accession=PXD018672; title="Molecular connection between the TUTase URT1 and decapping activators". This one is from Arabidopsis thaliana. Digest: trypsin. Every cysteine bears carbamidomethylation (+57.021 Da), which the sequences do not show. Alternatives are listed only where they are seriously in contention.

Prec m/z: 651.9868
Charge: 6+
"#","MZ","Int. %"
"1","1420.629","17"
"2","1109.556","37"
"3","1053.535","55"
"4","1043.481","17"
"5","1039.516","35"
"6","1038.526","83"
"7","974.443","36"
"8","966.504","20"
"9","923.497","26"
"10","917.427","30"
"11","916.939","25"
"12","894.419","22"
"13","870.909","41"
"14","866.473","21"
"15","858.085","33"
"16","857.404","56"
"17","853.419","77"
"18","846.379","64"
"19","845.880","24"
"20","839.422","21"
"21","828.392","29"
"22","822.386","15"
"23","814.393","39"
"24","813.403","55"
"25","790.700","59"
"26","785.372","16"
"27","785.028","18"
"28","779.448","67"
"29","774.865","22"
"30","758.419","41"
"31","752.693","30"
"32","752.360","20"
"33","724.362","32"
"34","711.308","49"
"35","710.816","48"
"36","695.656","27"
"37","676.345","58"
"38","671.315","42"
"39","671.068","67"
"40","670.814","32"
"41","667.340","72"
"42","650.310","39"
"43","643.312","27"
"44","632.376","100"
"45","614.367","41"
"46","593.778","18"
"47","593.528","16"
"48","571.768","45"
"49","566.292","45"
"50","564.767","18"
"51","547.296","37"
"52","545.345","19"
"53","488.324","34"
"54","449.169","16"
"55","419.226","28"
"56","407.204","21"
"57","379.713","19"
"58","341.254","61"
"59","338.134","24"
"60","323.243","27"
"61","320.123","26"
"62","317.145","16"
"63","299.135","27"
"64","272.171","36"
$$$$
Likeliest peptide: KLVFGSFSGDATQSLNGLHN(+0.98)GNLKYDSNQHEQLMR
Confidence: more likely than not, 65%
Close rivals: KLVFGSFSGDATQSLN(+0.98)GLHNGNLKYDSNQHEQLMR (less likely, 15%); KLVFGSFSGDATQSLNGLHNGN(+0.98)LKYDSNQHEQLMR (less likely, 15%)
Measured neutral mass: 3905.877 Da
Matched peaks, taking the likeliest candidate: y4 547.296 | y5 +E 676.345 | y6 +H 813.403 | y6++ 407.204 | y9++ +SNQ 571.768 | y11 +YD 1420.629 | y11++ 710.816 | y12++ +K 774.865 | y15++ +GNL 916.939 | y16++ +N(+0.98) 974.443 | y17+++ +H 695.656 | y19+++ +GL 752.360 | y28+++ 1043.481 | b3 +KLV 341.254 | b4 +F 488.324 | b5 +G 545.345 | b6 +S 632.376 | b7 +F 779.448 | b8 +S 866.473 | b9 +G 923.497 | b10 +D 1038.526 | b11 +A 1109.556 | b3-H2O 323.243 | b6-H2O 614.367 | int. TQS-H2O 299.135 | int. TQS 317.145 | y19+++ isotope 752.693